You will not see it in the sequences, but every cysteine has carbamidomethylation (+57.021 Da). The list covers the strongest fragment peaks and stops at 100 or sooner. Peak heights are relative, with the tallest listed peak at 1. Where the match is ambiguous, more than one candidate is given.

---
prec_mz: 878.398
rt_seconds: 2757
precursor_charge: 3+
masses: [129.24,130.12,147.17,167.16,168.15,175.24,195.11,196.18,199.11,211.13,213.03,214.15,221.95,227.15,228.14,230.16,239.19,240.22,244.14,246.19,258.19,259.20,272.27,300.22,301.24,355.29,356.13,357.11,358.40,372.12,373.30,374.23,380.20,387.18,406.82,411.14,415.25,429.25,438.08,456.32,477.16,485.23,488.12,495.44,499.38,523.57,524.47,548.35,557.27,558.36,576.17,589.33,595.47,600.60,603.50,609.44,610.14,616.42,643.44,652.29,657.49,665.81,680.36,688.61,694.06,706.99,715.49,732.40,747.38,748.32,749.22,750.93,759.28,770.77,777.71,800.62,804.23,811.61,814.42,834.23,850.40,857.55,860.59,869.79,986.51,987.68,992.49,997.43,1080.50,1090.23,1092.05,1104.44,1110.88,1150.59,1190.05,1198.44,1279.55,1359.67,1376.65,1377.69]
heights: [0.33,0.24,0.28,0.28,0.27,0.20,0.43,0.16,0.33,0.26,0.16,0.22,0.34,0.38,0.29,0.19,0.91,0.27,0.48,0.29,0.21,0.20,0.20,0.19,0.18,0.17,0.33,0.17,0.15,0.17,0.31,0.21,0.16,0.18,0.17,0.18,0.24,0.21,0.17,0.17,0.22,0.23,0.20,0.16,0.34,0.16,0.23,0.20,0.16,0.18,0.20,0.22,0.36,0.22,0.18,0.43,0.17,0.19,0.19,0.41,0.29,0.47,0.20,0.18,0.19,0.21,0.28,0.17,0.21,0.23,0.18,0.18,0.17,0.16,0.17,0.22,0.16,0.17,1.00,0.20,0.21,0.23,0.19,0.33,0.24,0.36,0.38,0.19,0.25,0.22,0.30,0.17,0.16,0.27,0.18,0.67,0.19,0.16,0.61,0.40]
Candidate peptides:
1) THTDSSEKELEPEAAEEALENGPK plus a sodium ion in place of a proton (+21.982 Da), site not determined | 0.90
Protein's organism: Homo sapiens
Neutral mass: 2632.172 Da
Interpreted peaks:
239.19  b2
1198.44  y22(2+)
1376.65  y13
244.14  y2
1377.69  y13 M+1
129.24  y1-18
657.49  y6
147.17  y1
1150.59  y11
211.13  a2
415.25  y4
857.55  y8
1090.23  y20(2+)
1279.55  y12
997.43  b9-18

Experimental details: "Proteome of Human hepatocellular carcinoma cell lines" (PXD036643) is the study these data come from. The material is from Homo sapiens. Recorded for this sample: run type: fraction series; strain: HCCLM3; material: cultured cells; health: hepatocellular carcinoma; medium: DMEM with 10% fetal bovine serum; extract: whole-cell lysate tryptic peptides, high-pH reversed-phase fractionated; fraction: 1. Proteolysis: trypsin. The instrument in this experiment was Q Exactive HF; ions were fragmented by HCD. Fragments were measured at unit resolution, so match them within 0.5 m/z.